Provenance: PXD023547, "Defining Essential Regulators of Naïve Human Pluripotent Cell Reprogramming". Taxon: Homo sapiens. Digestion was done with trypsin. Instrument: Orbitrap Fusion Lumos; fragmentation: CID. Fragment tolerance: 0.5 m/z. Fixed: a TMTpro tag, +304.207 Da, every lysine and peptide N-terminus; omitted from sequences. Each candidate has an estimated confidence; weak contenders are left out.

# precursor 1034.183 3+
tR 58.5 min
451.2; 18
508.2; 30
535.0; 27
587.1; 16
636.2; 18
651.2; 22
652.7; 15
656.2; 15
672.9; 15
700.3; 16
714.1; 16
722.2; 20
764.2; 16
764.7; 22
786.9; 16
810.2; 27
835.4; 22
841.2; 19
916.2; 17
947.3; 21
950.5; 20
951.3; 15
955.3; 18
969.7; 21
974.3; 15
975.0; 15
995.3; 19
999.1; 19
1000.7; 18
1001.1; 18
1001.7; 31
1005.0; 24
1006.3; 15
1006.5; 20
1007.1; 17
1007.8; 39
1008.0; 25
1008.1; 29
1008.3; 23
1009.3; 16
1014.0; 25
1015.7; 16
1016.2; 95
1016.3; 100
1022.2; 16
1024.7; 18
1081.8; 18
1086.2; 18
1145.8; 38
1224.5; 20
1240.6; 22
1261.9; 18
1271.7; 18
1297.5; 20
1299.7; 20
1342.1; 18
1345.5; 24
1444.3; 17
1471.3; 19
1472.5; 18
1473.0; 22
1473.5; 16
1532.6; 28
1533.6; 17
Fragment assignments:
y1 +K 451.2
y2 +G 508.2
y4 +GA 636.2
y13++ 786.9
b14++ 950.5
b15++ +D 1007.8
b17++ +FE 1145.8
b20++ +SSG 1261.9
b21++ +A 1297.5
b15-H2O++ 999.1
Candidate sequences:
- EIET(-h2o)YHNLLEGGQEDFESSGAGK, probability 25%
- E(-h2o)IETYHNLLEGGQEDFESSGAGK, probability 20%
- EIE(-h2o)TYHNLLEGGQEDFESSGAGK, probability 20%
- EIETYHNLLE(-h2o)GGQEDFESSGAGK, probability 15%
Positional isomers that this scan does not fully resolve.
Observed mass: 3099.527 Da